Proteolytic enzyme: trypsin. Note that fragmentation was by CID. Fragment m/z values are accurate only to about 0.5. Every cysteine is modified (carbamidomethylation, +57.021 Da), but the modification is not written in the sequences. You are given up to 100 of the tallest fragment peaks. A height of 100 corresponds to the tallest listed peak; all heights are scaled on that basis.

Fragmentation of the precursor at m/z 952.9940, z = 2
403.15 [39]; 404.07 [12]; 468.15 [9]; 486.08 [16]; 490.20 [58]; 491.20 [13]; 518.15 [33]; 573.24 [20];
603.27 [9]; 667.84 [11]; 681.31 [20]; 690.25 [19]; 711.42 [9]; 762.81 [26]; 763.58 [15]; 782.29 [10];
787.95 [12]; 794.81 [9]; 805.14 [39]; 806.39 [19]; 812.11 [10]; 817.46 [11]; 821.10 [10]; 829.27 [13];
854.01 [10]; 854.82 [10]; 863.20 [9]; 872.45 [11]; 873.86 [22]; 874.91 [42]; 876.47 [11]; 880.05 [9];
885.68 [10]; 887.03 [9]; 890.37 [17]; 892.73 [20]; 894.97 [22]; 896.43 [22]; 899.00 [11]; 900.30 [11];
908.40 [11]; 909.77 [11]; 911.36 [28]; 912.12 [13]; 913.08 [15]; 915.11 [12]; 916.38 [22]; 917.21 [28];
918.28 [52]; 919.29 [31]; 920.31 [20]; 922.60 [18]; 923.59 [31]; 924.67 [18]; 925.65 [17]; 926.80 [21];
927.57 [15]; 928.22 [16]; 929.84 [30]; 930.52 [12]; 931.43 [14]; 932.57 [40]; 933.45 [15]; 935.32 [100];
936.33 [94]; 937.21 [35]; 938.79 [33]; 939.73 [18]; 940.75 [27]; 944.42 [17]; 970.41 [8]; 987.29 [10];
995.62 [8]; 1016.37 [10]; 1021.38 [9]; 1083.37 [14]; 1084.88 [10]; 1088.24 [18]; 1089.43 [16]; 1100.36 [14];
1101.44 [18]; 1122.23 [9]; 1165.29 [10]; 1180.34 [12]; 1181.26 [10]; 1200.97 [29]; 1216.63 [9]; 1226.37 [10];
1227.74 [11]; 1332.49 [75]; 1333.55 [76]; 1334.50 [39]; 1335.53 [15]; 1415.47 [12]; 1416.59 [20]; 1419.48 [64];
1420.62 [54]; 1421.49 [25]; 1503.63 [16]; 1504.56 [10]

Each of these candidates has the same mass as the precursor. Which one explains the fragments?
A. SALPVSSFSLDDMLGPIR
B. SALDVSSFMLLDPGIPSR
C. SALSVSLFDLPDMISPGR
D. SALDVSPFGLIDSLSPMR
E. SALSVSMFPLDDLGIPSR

D. Number of matched b and y ions: 6 for A, 9 for B, 8 for C, 18 for D and 6 for E.

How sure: 99%
Marked peaks: y3 at 403.15; y3+i at 404.07; b5-H2O at 468.15; b5 at 486.08; y4 at 490.20; y4+i at 491.20; b6 at 573.24; y5 at 603.27; y6 at 690.25; y7 at 805.14; y15^2 or b8 at 817.46; y8-H2O or y17-H2O^2 at 900.30; y8 at 918.28; y8+i at 919.29; b10 at 987.29; y10 at 1088.24; y10+i at 1089.43; b11 at 1100.36; y12 at 1332.49; y12+i at 1333.55; b14 at 1415.47; y13 at 1419.48; y13+i at 1420.62